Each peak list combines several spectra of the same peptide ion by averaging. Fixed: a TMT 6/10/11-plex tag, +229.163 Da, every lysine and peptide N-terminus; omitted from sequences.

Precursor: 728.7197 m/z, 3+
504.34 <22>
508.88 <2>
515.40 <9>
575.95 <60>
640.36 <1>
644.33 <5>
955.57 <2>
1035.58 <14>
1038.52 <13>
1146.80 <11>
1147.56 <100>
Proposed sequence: FSNLEVDLPAM[Oxidation]M[Oxidation]AQK
How sure: toss-up, 60%
Other candidates: another sequence or form, toss-up, 40%
Assignments:
ion	m/z
y2	504.34
b7-H2O^2+	508.88
y8^2+	575.95
b8	1147.56

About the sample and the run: Sample species: Zea mays. Note that fragmentation was by CID. MS2 resolution: low (0.5 m/z tolerance).